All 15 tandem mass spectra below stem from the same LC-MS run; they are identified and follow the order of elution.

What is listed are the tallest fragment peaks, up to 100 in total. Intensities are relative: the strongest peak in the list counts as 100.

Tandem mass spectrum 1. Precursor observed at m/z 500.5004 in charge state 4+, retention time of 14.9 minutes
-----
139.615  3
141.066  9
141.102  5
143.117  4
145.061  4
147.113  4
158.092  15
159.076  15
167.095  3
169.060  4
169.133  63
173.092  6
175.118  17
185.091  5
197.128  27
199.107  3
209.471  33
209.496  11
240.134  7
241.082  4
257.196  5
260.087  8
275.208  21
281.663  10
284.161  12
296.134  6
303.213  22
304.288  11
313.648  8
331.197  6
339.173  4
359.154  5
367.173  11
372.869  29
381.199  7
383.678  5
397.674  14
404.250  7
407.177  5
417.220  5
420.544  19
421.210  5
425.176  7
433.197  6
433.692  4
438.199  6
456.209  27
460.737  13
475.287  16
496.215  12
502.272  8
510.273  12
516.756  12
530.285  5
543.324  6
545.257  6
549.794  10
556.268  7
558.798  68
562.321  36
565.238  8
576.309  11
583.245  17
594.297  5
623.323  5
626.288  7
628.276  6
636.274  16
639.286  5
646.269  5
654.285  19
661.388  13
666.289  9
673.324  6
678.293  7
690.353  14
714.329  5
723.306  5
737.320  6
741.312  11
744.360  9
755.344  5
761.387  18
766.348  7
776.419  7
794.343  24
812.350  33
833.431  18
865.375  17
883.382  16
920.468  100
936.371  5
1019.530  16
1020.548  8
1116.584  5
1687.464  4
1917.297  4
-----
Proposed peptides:
1. ASAHESATGAPVSGDVSAEKK	confident
Modified residues: none | Elemental formula: C82H135N25O33 | Monoisotopic mass: 1997.9654 Da | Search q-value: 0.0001 | Species: Toxoplasma gondii
Assignments:
147.113: y1+
275.208: y2+
404.250: y3+
475.287: y4+
562.321: y5+
281.663: y5++
661.388: y6+
331.197: y6++
776.419: y7+
833.431: y8+
417.220: y8++
920.468: y9+
460.737: y9++
1019.530: y10+
510.273: y10++
1116.584: y11+
558.798: y11++
372.869: y11+++
159.076: b2+
367.173: b4+
496.215: b5+
583.245: b6+
654.285: b7+
812.350: b9+
883.382: b10+
257.196: y2-H2O+
549.794: y11-H2O++
141.066: b2-H2O+
565.238: b6-H2O+
636.274: b7-H2O+
737.320: b8-H2O+
794.343: b9-H2O+
397.674: b9-H2O++
865.375: b10-H2O+
433.197: b10-H2O++
626.288: a7+
145.061: internal SG
169.133: internal PV-CO
173.092: internal AT
197.128: internal PV
260.087: internal SGD
284.161: internal PVS
296.134: internal SAH
359.154: internal VSGD
425.176: internal SAHE
456.209: internal PVSGD

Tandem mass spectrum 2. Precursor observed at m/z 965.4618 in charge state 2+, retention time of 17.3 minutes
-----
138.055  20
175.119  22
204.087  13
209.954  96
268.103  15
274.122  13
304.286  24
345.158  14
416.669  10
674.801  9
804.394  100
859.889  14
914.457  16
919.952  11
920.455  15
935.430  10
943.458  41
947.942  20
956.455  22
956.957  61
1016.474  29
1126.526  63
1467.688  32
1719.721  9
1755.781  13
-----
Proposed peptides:
1. LC[+57.0215]ATPQSRPDTNAQSQR	fairly confident
Modified residues: carbamidomethylation on C2 | Elemental formula: C76H128N28O29S | Monoisotopic mass: 1928.9123 Da | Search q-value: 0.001 | Species: Toxoplasma gondii
Assignments:
175.119: y1+
804.394: y7+
1016.474: y9+
274.122: b2+
345.158: b3+
914.457: b8+
1126.526: b10+
1467.688: y13-NH3+
956.455: parent-H2O++
956.957: parent-NH3++

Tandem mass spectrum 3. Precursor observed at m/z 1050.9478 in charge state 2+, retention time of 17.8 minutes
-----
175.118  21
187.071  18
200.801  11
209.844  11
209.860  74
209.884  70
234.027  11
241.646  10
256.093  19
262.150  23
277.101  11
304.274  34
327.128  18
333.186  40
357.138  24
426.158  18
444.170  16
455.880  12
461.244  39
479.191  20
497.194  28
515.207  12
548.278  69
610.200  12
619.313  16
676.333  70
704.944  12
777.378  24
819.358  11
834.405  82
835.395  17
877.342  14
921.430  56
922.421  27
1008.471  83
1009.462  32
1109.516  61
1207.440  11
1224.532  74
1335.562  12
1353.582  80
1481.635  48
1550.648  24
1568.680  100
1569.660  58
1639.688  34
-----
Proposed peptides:
1. DASTSASQEDTSSGTGASGAASR	confident
Modified residues: none | Elemental formula: C78H129N27O41 | Monoisotopic mass: 2099.8839 Da | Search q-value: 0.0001 | Species: Toxoplasma gondii
Assignments:
175.118: y1+
262.150: y2+
333.186: y3+
461.244: y5+
548.278: y6+
619.313: y7+
676.333: y8+
777.378: y9+
834.405: y10+
921.430: y11+
1008.471: y12+
1109.516: y13+
1224.532: y14+
1353.582: y15+
1481.635: y16+
1568.680: y17+
1639.688: y18+
187.071: b2+
877.342: b9+
1335.562: y15-H2O+
1550.648: y17-H2O+
256.093: b3-H2O+
357.138: b4-H2O+
444.170: b5-H2O+
515.207: b6-H2O+

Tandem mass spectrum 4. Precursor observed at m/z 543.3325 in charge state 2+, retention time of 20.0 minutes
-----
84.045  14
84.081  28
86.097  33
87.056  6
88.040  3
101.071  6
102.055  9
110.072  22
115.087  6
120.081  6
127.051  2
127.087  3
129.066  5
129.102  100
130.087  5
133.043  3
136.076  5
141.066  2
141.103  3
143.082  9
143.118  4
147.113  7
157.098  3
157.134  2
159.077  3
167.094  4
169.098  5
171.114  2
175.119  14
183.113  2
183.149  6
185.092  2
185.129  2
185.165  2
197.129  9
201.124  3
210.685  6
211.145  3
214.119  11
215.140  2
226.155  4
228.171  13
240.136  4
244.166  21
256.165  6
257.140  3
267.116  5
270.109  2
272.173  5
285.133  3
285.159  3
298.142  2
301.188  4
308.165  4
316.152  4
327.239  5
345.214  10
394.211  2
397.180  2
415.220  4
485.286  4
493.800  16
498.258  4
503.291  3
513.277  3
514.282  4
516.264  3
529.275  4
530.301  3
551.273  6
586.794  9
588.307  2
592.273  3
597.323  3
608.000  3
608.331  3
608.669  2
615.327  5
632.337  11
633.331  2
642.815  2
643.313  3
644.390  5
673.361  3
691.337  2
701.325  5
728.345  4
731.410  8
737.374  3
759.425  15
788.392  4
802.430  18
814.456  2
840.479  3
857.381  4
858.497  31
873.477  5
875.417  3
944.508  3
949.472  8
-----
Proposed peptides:
1. VKVDTVVTPK	confident
Modified residues: none | Elemental formula: C49H88N12O15 | Monoisotopic mass: 1084.6492 Da | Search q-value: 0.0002 | Species: Toxoplasma gondii
Assignments:
147.113: y1+
244.166: y2+
345.214: y3+
759.425: y7+
858.497: y8+
493.800: y9++
228.171: b2+
327.239: b3+
129.102: y1-H2O+
130.087: y1-NH3+
226.155: y2-H2O+
840.479: y8-H2O+
485.286: y9-NH3++
211.145: b2-NH3+
84.081: imm. K-NH3
88.040: imm. D
Another precursor seems to contribute: AAAAAVEQTVR (2+), giving b2+ 143.082, y1+ 175.119, b3+ 214.119, y4+ 503.291, y5+ 632.337, y6+ 731.410, y8+ 873.477

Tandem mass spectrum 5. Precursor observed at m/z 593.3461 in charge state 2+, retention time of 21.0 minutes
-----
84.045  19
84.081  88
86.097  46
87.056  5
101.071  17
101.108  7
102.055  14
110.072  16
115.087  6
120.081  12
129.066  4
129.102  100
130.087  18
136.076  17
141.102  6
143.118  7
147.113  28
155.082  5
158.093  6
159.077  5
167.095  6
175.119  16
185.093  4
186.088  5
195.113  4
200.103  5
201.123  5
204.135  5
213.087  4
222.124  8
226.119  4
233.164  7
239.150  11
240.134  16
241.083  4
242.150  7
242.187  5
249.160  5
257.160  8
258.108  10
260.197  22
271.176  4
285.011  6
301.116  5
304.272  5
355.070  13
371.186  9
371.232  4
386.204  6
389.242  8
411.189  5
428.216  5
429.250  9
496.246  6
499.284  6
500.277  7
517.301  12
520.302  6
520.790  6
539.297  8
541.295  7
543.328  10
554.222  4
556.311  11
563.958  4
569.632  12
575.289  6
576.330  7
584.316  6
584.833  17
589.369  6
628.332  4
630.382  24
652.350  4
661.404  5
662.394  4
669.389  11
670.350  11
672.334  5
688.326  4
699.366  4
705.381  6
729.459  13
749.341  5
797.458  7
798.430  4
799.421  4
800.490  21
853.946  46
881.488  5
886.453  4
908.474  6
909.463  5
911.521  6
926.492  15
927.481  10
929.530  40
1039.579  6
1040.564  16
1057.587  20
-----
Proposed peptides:
1. KQEAVIQELK	confident
Modified residues: none | Elemental formula: C52H92N14O17 | Monoisotopic mass: 1184.6765 Da | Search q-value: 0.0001 | Species: Toxoplasma gondii
Assignments:
147.113: y1+
260.197: y2+
389.242: y3+
517.301: y4+
630.382: y5+
729.459: y6+
800.490: y7+
929.530: y8+
1057.587: y9+
257.160: b2+
386.204: b3+
556.311: b5+
669.389: b6+
797.458: b7+
926.492: b8+
1039.579: b9+
520.302: b9++
129.102: y1-H2O+
130.087: y1-NH3+
242.187: y2-H2O+
371.232: y3-H2O+
499.284: y4-H2O+
500.277: y4-NH3+
911.521: y8-H2O+
1040.564: y9-NH3+
520.790: y9-NH3++
239.150: b2-H2O+
240.134: b2-NH3+
908.474: b8-H2O+
909.463: b8-NH3+
101.108: a1+
584.833: parent-NH3++
428.216: internal QEAV
84.045: imm. E-H2O
84.081: imm. K-NH3
86.097: imm. L/I
101.071: imm. Q
102.055: imm. E

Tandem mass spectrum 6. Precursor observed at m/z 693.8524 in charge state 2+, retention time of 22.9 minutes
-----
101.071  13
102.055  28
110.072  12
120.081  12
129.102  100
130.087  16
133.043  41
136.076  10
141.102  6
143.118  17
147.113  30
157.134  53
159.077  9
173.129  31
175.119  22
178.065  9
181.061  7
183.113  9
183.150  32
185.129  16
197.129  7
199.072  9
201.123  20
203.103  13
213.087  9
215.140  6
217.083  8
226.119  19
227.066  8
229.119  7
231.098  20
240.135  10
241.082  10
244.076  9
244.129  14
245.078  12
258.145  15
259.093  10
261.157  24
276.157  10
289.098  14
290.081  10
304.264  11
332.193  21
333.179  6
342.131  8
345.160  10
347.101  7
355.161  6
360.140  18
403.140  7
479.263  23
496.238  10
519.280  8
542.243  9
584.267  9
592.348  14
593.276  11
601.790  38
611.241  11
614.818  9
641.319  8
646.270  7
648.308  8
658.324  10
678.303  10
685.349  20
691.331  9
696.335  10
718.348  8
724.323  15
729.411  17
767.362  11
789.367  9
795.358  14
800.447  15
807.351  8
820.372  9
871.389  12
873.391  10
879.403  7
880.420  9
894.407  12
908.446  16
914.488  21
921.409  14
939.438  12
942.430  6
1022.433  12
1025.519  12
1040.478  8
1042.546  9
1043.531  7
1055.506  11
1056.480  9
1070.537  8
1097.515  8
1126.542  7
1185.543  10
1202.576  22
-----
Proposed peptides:
1. AIC[+57.0215]QNAHLFANK	confident
Modified residues: carbamidomethylation on C3 | Elemental formula: C60H95N19O17S | Monoisotopic mass: 1385.6874 Da | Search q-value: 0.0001 | Species: Toxoplasma gondii
Assignments:
147.113: y1+
261.157: y2+
332.193: y3+
479.263: y4+
592.348: y5+
729.411: y6+
800.447: y7+
914.488: y8+
1042.546: y9+
1202.576: y10+
601.790: y10++
658.324: y11++
185.129: b2+
345.160: b3+
795.358: b7+
908.446: b8+
1055.506: b9+
1126.542: b10+
129.102: y1-H2O+
130.087: y1-NH3+
244.129: y2-NH3+
1025.519: y9-NH3+
1185.543: y10-NH3+
593.276: y10-NH3++
157.134: a2+
767.362: a7+
685.349: parent-NH3++
403.140: internal C[+57.0215]QN
101.071: imm. Q
110.072: imm. H
120.081: imm. F
133.043: imm. C(cam)

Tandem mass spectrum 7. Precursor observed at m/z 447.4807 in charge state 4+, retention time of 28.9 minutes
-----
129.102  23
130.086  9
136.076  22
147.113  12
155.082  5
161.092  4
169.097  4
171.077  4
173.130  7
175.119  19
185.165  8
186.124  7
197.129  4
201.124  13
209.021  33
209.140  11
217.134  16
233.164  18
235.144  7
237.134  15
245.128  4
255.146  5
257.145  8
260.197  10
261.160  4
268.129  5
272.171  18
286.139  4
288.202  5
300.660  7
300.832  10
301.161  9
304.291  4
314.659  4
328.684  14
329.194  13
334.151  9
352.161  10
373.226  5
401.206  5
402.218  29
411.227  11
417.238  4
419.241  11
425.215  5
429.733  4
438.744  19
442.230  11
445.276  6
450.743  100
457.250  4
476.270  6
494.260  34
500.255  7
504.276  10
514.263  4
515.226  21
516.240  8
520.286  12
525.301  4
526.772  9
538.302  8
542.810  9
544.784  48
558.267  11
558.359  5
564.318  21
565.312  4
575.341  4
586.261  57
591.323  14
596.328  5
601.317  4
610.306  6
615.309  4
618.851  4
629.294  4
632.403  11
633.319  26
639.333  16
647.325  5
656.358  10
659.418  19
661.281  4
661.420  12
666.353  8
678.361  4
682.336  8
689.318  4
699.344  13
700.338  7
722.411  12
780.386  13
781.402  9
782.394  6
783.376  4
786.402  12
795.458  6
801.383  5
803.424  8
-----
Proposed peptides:
1. HVDYAITSPFGGGRPGR	confident
Modified residues: none | Elemental formula: C79H119N25O23 | Monoisotopic mass: 1785.8911 Da | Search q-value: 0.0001 | Species: Toxoplasma gondii
Assignments:
175.119: y1+
329.194: y3+
656.358: y7+
328.684: y7++
803.424: y8+
402.218: y8++
450.743: y9++
300.832: y9+++
494.260: y10++
544.784: y11++
237.134: b2+
352.161: b3+
515.226: b4+
586.261: b5+
699.344: b6+
639.333: y7-NH3+
786.402: y8-NH3+
442.230: y9-NH3++
334.151: b3-H2O+
209.140: a2+
558.267: a5+
155.082: internal PG
217.134: internal PF-CO
245.128: internal PF
268.129: internal TSP-H2O
286.139: internal TSP
136.076: imm. Y

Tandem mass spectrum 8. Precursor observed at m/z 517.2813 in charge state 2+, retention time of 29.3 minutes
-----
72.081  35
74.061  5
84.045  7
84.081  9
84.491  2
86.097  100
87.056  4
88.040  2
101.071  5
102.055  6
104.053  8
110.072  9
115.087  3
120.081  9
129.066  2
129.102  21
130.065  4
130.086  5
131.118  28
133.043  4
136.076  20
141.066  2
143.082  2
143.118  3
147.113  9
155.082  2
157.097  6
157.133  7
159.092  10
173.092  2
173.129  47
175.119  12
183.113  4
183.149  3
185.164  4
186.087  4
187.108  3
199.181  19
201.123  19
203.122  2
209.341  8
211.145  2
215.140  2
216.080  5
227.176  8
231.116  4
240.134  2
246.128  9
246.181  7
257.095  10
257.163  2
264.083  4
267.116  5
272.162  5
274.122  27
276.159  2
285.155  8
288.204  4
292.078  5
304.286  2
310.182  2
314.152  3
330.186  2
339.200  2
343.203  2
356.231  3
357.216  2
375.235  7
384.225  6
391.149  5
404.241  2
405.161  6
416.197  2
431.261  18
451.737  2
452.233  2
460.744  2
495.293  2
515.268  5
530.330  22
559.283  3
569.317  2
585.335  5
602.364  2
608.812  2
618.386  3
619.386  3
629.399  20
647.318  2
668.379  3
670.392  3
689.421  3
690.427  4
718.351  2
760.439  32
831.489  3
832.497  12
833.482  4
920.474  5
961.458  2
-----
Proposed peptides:
1. LC[+57.0215]MVVGQVK	confident
Modified residues: carbamidomethylation on C2 | Elemental formula: C44H80N12O12S2 | Monoisotopic mass: 1032.5460 Da | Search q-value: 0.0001 | Species: Toxoplasma gondii
Assignments:
147.113: y1+
246.181: y2+
431.261: y4+
530.330: y5+
629.399: y6+
760.439: y7+
920.474: y8+
274.122: b2+
405.161: b3+
129.102: y1-H2O+
130.086: y1-NH3+
356.231: y3-H2O+
357.216: y3-NH3+
246.128: a2+
285.155: internal VGQ
330.186: internal MVV
384.225: internal VVGQ
391.149: internal C[+57.0215]MV
72.081: imm. V
84.045: imm. Q-NH3
84.081: imm. K-NH3
86.097: imm. L/I
101.071: imm. Q
104.053: imm. M
133.043: imm. C(cam)

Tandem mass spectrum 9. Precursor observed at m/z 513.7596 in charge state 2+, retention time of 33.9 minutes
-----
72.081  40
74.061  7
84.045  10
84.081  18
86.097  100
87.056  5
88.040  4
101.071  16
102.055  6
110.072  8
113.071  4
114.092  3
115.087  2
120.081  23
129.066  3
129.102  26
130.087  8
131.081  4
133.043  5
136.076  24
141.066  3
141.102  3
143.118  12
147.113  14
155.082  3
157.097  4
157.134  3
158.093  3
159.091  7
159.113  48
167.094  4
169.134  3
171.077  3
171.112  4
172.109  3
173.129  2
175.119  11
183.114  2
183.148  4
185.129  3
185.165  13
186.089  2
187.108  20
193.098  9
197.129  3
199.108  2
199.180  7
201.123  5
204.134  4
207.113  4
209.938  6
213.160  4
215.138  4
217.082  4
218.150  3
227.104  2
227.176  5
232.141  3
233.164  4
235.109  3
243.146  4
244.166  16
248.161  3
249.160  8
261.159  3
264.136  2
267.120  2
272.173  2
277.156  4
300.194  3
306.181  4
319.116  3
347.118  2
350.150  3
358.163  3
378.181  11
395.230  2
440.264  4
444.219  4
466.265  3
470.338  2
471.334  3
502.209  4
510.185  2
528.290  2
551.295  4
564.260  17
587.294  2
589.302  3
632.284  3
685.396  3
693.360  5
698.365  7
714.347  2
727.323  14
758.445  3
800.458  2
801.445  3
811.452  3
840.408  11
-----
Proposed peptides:
1. SVLYWC[+57.0215]AK	confident
Modified residues: carbamidomethylation on C6 | Elemental formula: C48H71N11O12S | Monoisotopic mass: 1025.5004 Da | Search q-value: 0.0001 | Species: Toxoplasma gondii
Assignments:
147.113: y1+
218.150: y2+
378.181: y3+
564.260: y4+
727.323: y5+
840.408: y6+
187.108: b2+
300.194: b3+
129.102: y1-H2O+
130.087: y1-NH3+
201.123: y2-NH3+
159.113: a2+
185.165: internal VL-CO
213.160: internal VL
249.160: internal LY-CO
277.156: internal LY
347.118: internal WC[+57.0215]
350.150: internal YW
72.081: imm. V
84.081: imm. K-NH3
86.097: imm. L/I
133.043: imm. C(cam)
136.076: imm. Y
159.091: imm. W

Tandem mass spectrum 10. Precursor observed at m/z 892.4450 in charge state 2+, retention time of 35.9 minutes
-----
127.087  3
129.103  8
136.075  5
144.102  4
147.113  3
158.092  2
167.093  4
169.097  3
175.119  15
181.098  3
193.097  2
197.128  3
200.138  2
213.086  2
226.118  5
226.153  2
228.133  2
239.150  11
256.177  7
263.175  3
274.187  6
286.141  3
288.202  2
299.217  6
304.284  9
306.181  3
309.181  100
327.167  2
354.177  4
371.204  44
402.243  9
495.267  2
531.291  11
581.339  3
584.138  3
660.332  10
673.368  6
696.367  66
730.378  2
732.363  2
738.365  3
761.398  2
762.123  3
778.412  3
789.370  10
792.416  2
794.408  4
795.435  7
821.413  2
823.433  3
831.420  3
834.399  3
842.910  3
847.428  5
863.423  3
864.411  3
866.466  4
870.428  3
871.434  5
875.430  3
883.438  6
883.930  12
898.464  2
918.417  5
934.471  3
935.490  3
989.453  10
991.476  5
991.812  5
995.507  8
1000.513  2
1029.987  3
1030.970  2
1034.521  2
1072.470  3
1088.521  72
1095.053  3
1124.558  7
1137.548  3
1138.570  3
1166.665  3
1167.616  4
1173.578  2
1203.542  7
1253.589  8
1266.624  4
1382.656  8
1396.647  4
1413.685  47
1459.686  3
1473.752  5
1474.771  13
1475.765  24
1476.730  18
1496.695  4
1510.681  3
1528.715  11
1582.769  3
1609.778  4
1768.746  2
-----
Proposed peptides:
1. VRDPLDVAEEEENLR	confident
Modified residues: none | Elemental formula: C74H122N22O29 | Monoisotopic mass: 1782.8748 Da | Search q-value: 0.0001 | Species: Toxoplasma gondii
Assignments:
175.119: y1+
288.202: y2+
402.243: y3+
531.291: y4+
660.332: y5+
789.370: y6+
918.417: y7+
989.453: y8+
1088.521: y9+
1203.542: y10+
1413.685: y12+
1528.715: y13+
842.910: y14++
256.177: b2+
371.204: b3+
581.339: b5+
696.367: b6+
795.435: b7+
866.466: b8+
995.507: b9+
1124.558: b10+
1253.589: b11+
1382.656: b12+
1496.695: b13+
1609.778: b14+
158.092: y1-NH3+
1396.647: y12-NH3+
834.399: y14-NH3++
239.150: b2-NH3+
354.177: b3-NH3+
778.412: b7-NH3+
883.438: parent-H2O++
883.930: parent-NH3++
200.138: internal NL-CO
213.086: internal DP
228.133: internal NL
286.141: internal DVA

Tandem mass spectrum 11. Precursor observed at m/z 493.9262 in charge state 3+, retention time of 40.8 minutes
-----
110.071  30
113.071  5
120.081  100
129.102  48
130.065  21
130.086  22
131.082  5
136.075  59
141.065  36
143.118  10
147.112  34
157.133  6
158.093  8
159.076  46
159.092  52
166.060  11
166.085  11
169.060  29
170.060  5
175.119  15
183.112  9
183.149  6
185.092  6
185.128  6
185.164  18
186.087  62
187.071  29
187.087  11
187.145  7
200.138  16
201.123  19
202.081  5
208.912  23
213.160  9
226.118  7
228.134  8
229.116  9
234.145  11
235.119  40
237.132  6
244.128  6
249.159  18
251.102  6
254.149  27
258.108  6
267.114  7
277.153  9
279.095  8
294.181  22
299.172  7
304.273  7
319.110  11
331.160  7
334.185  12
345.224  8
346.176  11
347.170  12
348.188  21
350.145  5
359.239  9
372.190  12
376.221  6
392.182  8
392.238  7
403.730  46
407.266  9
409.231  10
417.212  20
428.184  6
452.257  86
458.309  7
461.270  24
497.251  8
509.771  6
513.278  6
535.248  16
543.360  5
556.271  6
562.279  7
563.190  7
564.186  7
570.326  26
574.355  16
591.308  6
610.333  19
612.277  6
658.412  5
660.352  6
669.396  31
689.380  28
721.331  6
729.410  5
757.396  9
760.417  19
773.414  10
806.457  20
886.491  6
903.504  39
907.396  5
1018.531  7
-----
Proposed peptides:
1. ANLYDPHVYLFK	confident
Modified residues: none | Elemental formula: C72H102N16O18 | Monoisotopic mass: 1478.7558 Da | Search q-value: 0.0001 | Species: Toxoplasma gondii
Assignments:
147.112: y1+
294.181: y2+
407.266: y3+
570.326: y4+
669.396: y5+
806.457: y6+
403.730: y6++
903.504: y7+
452.257: y7++
1018.531: y8+
509.771: y8++
591.308: y9++
186.087: b2+
299.172: b3+
129.102: y1-H2O+
130.086: y1-NH3+
277.153: y2-NH3+
886.491: y7-NH3+
169.060: b2-NH3+
158.093: a2+
200.138: internal NL-CO
228.134: internal NL
235.119: internal PH
237.132: internal HV
251.102: internal YD-CO
279.095: internal YD
334.185: internal PHV
350.145: internal DPH
376.221: internal VYL
392.182: internal LYD
497.251: internal PHVY
513.278: internal HVYL
610.333: internal PHVYL
110.071: imm. H
120.081: imm. F
136.075: imm. Y

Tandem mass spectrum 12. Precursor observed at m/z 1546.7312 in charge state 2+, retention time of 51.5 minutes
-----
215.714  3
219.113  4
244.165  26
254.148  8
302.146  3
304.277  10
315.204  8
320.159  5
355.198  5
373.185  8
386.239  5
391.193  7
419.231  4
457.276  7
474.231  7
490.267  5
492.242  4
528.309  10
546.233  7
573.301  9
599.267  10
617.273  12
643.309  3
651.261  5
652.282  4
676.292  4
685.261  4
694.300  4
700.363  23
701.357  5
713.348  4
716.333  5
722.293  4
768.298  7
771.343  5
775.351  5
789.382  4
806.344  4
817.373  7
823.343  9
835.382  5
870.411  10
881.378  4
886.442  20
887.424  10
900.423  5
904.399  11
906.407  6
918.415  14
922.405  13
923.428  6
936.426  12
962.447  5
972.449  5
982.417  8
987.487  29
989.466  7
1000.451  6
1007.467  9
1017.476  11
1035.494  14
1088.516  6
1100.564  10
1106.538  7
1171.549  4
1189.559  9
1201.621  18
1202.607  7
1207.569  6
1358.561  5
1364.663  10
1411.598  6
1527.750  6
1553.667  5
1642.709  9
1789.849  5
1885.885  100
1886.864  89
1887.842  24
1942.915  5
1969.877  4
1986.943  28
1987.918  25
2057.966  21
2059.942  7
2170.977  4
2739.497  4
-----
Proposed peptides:
1. VTAFATSDELATPC[+57.0215]TYYTLTWGDAAAAPK	confident
Modified residues: carbamidomethylation on C14 | Elemental formula: C139H206N32O46S | Monoisotopic mass: 3091.4485 Da | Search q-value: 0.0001 | Species: Toxoplasma gondii
Assignments:
244.165: y2+
315.204: y3+
386.239: y4+
457.276: y5+
528.309: y6+
700.363: y8+
886.442: y9+
987.487: y10+
1100.564: y11+
1201.621: y12+
1364.663: y13+
1527.750: y14+
1885.885: y17+
1986.943: y18+
2057.966: y19+
419.231: b4+
490.267: b5+
922.405: b9+
1035.494: b10+
1106.538: b11+
1207.569: b12+
1969.877: y18-NH3+
254.148: b3-H2O+
573.301: b6-H2O+
775.351: b8-H2O+
904.399: b9-H2O+
1017.476: b10-H2O+
1088.516: b11-H2O+
1189.559: b12-H2O+
219.113: internal AF
320.159: internal TAF
685.261: internal PC[+57.0215]TYY

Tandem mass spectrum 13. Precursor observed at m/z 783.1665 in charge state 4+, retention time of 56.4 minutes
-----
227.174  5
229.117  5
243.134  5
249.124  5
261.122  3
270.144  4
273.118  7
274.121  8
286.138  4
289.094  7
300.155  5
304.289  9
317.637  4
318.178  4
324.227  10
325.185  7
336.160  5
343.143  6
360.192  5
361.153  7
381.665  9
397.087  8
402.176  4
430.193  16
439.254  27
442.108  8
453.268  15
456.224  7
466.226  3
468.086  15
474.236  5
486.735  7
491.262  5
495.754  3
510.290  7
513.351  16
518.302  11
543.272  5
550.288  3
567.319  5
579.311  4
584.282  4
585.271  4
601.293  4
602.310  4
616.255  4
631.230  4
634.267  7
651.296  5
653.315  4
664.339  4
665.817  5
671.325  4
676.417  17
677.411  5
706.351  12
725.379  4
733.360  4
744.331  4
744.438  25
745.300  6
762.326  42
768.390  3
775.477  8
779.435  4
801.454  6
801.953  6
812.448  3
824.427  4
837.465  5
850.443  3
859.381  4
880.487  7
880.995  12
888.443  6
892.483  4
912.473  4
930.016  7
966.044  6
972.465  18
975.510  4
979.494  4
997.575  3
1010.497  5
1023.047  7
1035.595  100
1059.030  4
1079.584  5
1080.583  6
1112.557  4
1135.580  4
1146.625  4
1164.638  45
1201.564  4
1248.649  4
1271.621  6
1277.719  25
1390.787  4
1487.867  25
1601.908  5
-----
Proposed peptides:
1. LC[+57.0215]SLC[+57.0215]QPLLDAVSANPLLEPYVYPLKR	confident
Modified residues: carbamidomethylation on C2 and carbamidomethylation on C5 | Elemental formula: C142H229N35O40S2 | Monoisotopic mass: 3128.6402 Da | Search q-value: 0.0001 | Species: Toxoplasma gondii
Assignments:
513.351: y4+
676.417: y5+
775.477: y6+
1035.595: y8+
518.302: y8++
1164.638: y9+
1277.719: y10+
1390.787: y11+
1487.867: y12+
744.438: y12++
1601.908: y13+
801.454: y13++
880.487: y15++
930.016: y16++
1023.047: y18++
1079.584: y19++
274.121: b2+
361.153: b3+
474.236: b4+
634.267: b5+
762.326: b6+
859.381: b7+
972.465: b8+
1271.621: b11+
1146.625: y9-H2O+
343.143: b3-H2O+
456.224: b4-H2O+
616.255: b5-H2O+
744.331: b6-H2O+
745.300: b6-NH3+
227.174: internal LL
229.117: internal LD
243.134: internal LE
261.122: internal PY
273.118: internal SAN
286.138: internal DAV
289.094: internal C[+57.0215]Q
300.155: internal LDA
324.227: internal PLL
325.185: internal NPL
360.192: internal PYV
402.176: internal LC[+57.0215]Q
439.254: internal PLLD
453.268: internal PLLE
510.290: internal PLLDA
801.953: y13++ isotope
880.995: y15++ isotope

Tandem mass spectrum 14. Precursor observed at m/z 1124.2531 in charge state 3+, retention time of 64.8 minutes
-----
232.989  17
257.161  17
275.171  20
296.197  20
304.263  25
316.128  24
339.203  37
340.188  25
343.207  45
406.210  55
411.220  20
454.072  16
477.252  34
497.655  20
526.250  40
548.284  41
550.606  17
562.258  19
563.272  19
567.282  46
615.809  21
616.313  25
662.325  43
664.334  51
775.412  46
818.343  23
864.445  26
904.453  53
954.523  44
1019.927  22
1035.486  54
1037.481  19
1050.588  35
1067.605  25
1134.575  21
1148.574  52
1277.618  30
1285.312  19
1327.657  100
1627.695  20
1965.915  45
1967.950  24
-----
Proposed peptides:
1. VTLLQNDGILPQLPLEADYELMELNAAMQK	fairly confident
Modified residues: none | Elemental formula: C149H244N36O48S2 | Monoisotopic mass: 3369.7200 Da | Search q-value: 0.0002 | Species: Toxoplasma gondii
Assignments:
275.171: y2+
406.210: y3+
477.252: y4+
548.284: y5+
662.325: y6+
775.412: y7+
904.453: y8+
1035.486: y9+
1148.574: y10+
1277.618: y11+
1965.915: y17+
954.523: b9+
1067.605: b10+
257.161: y2-H2O+
296.197: b3-H2O+
1050.588: b10-NH3+
339.203: internal LPQ
340.188: internal PLE
411.220: internal PLEA
526.250: internal PLEAD

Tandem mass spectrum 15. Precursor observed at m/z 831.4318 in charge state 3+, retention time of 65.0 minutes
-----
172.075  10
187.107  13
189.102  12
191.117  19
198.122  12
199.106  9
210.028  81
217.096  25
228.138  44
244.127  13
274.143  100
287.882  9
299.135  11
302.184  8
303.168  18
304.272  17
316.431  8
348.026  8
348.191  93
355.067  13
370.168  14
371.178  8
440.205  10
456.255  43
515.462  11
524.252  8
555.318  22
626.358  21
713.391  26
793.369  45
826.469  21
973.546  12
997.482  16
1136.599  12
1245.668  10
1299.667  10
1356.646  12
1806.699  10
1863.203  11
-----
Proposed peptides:
1. DVGAGDGLLAQPVYYFLSAVPSPR	fairly confident
Modified residues: none | Elemental formula: C115H174N28O34 | Monoisotopic mass: 2491.2747 Da | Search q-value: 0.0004 | Species: Toxoplasma gondii
Assignments:
456.255: y4+
555.318: y5+
626.358: y6+
713.391: y7+
826.469: y8+
973.546: y9+
1136.599: y10+
1299.667: y11+
997.482: b11+
1356.646: b14+
348.191: y7-H2O++
187.107: a2+
244.127: a3+

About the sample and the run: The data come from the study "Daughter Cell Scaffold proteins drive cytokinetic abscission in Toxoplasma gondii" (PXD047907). Organism of origin: Toxoplasma gondii GT1. Sample details: material: tachyzoites. The sample was digested using trypsin. Acquired on Q Exactive.